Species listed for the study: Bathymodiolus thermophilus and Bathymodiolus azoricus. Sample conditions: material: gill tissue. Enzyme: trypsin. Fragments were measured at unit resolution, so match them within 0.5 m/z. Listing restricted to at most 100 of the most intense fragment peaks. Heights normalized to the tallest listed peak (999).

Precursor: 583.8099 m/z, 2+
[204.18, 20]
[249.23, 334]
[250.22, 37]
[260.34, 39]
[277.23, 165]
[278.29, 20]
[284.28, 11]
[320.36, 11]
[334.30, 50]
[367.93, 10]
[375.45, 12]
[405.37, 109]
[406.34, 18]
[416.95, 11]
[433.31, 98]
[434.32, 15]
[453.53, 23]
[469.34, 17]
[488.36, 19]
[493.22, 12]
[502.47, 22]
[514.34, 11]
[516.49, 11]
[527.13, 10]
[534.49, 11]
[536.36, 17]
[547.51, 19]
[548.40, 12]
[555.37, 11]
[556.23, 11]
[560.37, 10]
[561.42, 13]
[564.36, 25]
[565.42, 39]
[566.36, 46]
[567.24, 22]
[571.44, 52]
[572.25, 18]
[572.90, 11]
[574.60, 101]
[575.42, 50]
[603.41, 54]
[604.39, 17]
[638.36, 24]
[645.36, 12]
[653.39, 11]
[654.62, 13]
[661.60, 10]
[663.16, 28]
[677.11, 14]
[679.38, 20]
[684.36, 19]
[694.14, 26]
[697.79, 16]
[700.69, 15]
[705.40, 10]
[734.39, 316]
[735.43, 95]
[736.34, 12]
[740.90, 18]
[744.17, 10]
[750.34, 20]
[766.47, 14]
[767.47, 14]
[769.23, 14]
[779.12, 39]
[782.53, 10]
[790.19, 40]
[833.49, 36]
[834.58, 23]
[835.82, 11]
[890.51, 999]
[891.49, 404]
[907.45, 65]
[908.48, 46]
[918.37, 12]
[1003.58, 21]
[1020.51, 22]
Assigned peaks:
| m/z | ion |
|---|---|
| 260.34 | y2 |
| 603.41 | y5 |
| 734.39 | y6 |
| 833.49 | y7 |
| 890.51 | y8 |
| 1003.58 | y9 |
| 502.47 | y9++ |
| 277.23 | b2 |
| 334.30 | b3 |
| 433.31 | b4 |
| 564.36 | b5 |
| 679.38 | b6 |
| 907.45 | b8 |
| 1020.51 | b9 |
| 249.23 | a2 |
| 405.37 | a4 |
| 574.60 | parent-H2O++ |
| 434.32 | b4 M+1 |
| 604.39 | y5 M+1 |
| 735.43 | y6 M+1 |
| 834.58 | y7 M+1 |
| 891.49 | y8 M+1 |
| 908.48 | b8 M+1 |
Putative peptide: YIGVMDLDIK, firm
Elemental formula: C53H87N11O16S
Monoisotopic mass: 1165.6053 Da
Mass error: -0.0 ppm
Share of listed intensity explained: 75%